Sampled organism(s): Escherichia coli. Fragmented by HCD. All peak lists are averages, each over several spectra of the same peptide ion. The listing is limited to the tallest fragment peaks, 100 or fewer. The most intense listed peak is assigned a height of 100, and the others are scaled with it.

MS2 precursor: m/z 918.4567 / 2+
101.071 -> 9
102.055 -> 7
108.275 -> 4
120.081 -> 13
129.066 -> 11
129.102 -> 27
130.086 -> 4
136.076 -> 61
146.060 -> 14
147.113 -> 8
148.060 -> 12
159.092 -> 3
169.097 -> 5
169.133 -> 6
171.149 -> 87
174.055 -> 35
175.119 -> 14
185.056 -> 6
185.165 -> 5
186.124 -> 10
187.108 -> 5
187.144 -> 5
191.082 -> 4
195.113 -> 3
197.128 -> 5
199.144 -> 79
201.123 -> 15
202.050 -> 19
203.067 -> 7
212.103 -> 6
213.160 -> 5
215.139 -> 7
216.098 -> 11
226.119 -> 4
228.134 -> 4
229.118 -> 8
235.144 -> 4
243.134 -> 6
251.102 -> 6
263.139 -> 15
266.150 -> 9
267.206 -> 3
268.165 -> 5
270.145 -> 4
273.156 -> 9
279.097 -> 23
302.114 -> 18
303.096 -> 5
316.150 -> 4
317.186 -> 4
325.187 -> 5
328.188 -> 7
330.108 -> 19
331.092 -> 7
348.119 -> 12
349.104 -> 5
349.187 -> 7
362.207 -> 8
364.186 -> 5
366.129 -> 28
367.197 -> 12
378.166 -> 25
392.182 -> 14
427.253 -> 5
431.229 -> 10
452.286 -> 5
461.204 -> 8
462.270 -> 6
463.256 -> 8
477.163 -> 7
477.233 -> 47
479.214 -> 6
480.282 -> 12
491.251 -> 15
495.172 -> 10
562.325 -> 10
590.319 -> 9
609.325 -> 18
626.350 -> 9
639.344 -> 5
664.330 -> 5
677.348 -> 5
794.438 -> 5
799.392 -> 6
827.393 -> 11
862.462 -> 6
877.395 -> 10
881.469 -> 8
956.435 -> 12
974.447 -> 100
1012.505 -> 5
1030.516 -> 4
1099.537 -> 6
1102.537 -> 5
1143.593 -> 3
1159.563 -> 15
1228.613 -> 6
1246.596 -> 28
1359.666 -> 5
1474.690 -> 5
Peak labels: 148.06 y(1) | 366.13 y(2) | 495.17 y(3) | 877.40 y(7) | 974.45 y(8) | 1102.54 y(9) | 1159.56 y(10) | 1246.60 y(11) | 1359.67 y(12) | 199.14 b(2) | 362.21 b(3) | 477.23 b(4) | 590.32 b(5) | 677.35 b(6) | 862.46 b(8) | 348.12 y(2)-18 | 477.16 y(3)-18 | 956.44 y(8)-18 | 171.15 a(2) | 562.33 a(5) | 169.10 internal PA | 186.12 internal GK | 187.14 internal TI-28 | 195.11 internal PP | 197.13 internal TI-18 | 201.12 internal IS | 215.14 internal TI | 229.12 internal DI | 235.14 internal VY-28 | 243.13 internal IE | 251.10 internal YD-28 | 263.14 internal VY | 266.15 internal PPA | 270.15 internal PAT | 273.16 internal SGK | 279.10 internal YD | 316.15 internal DIS | 367.20 internal PPAT | 378.17 internal VYD | 392.18 internal YDI | 461.20 internal IEW(+31.99) | 479.21 internal YDIS | 480.28 internal PPATI | 491.25 internal VYDI | 609.33 internal PPATIE | 102.06 E immonium | 136.08 Y immonium | 159.09 W immonium
Best candidate: VVYDISGKPPATIEW(+31.99)E (99%)
Modified residues: dioxidation on W15; Explained intensity: 66%; Bonds covered: 11 of 15; Source protein: GMP synthase [glutamine-hydrolyzing] (guaA, P04079)